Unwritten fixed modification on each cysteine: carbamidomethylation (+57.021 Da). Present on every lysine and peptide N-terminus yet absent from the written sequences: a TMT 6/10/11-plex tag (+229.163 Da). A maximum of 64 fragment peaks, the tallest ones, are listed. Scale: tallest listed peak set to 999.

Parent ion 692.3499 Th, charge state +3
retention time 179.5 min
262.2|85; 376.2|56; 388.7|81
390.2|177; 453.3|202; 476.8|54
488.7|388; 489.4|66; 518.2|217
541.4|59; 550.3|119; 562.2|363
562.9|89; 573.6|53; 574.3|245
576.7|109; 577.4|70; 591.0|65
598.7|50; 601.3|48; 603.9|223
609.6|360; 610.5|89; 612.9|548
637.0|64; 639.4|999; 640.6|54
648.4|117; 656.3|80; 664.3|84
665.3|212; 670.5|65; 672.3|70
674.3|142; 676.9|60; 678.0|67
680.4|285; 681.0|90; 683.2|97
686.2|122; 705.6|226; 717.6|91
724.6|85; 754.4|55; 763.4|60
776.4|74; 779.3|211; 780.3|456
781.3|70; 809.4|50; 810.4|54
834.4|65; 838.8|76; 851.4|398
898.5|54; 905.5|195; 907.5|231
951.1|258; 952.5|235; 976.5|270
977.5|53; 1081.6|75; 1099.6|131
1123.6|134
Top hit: ALYQAEAFTADFQQSR (0.99)
Modifications: only the fixed ones | Bond coverage: 12 of 15 | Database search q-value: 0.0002 | Measured neutral mass: 2074.028 Da
Fragment ions: 262.2 [y2] | 390.2 [y3] | 518.2 [y4] | 665.3 [y5] | 780.3 [y6] | 851.4 [y7] | 952.5 [y8] | 476.8 [y8(2+)] | 1099.6 [y9] | 550.3 [y9(2+)] | 577.4 [b3] | 776.4 [b5] | 388.7 [b5(2+)] | 905.5 [b6] | 976.5 [b7] | 488.7 [b7(2+)] | 1123.6 [b8] | 562.2 [b8(2+)] | 612.9 [b9(2+)] | 779.3 [b12(2+)] | 907.5 [b14(2+)] | 951.1 [b15(2+)] | 763.4 [y6-17] | 1081.6 [y9-18] | 541.4 [y9-18(2+)] | 676.9 [y12-18(2+)] | 603.9 [b9-18(2+)] | 639.4 [b10-18(2+)] | 898.5 [b14-18(2+)] | 648.4 [b10(2+) or y5-17] | 781.3 [y6+i] | 977.5 [b7+i]

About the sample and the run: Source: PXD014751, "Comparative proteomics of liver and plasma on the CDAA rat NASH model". Sample: Rattus norvegicus. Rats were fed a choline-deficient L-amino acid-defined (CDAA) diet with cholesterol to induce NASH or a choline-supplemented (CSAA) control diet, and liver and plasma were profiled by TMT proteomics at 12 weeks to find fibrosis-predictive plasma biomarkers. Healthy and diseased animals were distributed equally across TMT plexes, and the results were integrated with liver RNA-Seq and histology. Conditions of this sample: strain: Han Wistar (RjHan:WI); time: 12 weeks on diet; diet: CDAA and CSAA animals mixed in one TMT plex. Digestion protease: trypsin. Note that the data were acquired on Orbitrap Fusion Lumos with CID fragmentation. Fragment tolerance: 0.5 m/z.